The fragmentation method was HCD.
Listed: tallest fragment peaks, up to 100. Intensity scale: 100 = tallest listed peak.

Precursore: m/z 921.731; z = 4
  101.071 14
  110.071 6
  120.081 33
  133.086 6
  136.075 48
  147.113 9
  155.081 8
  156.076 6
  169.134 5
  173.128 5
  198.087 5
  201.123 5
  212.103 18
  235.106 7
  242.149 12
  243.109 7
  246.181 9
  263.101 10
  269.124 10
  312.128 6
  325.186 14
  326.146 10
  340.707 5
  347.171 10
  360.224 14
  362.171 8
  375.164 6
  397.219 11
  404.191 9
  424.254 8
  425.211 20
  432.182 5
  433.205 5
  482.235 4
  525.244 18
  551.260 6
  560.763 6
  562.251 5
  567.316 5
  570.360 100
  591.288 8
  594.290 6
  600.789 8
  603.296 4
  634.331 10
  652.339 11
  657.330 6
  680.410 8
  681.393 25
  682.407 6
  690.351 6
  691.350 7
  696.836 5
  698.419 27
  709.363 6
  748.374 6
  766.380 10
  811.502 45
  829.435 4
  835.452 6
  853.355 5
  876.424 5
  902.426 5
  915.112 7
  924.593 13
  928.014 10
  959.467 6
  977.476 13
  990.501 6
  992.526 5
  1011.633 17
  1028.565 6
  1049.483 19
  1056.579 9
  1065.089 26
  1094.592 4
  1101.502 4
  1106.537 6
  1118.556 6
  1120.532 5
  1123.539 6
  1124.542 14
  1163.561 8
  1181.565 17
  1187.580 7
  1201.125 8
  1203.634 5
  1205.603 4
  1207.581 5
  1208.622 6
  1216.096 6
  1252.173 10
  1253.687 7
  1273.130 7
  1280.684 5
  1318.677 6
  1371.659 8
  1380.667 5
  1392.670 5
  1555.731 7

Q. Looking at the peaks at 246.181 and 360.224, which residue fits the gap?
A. Peak-to-peak difference 114.043; matches asparagine (N), residue mass 114.043.

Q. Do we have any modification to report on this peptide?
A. No modifications to list.

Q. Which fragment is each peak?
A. 147.113 is y1 | 246.181 is y2 | 360.224 is y3 | 570.360 is y5 | 698.419 is y6 | 811.502 is y7 | 924.593 is y8 | 1011.633 is y9 | 1065.089 is y20 2+ | 1203.634 is y23 2+ | 1252.173 is y24 2+ | 1280.684 is y25 2+ | 992.526 is y30 3+ | 212.103 is b3 | 269.124 is b4 | 326.146 is b5 | 425.211 is b6 | 482.235 is b7 | 652.339 is b9 | 709.363 is b10 | 766.380 is b11 | 977.476 is b14 | 1124.542 is b15 | 1181.565 is b16 | 1392.670 is b19 | 1555.731 is b20 | 1216.096 is b29 2+ | 1273.130 is b30 2+ | 1380.667 is b32 2+ | 681.393 is y6-NH3 | 1056.579 is y20-NH3 2+ | 634.331 is b9-H2O | 691.350 is b10-H2O | 748.374 is b11-H2O | 959.467 is b14-H2O | 1106.537 is b15-H2O | 1163.561 is b16-H2O | 1371.659 is b32-H2O 2+ | 397.219 is a6 | 155.081 is internal GP | 173.128 is internal SL-CO | 201.123 is internal SL | 242.149 is internal LQ | 243.109 is internal NQ | 325.186 is internal PLN | 375.164 is internal PGGY | 424.254 is internal PLNV | 591.288 is internal PGGIHE | 101.071 is imm(Q) | 110.071 is imm(H) | 120.081 is imm(F) | 136.075 is imm(Y)

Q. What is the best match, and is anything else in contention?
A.
1. GGPGGVGGLGGPGGFGPGGYPGGIHEVSVNQSLLQPLNVK | high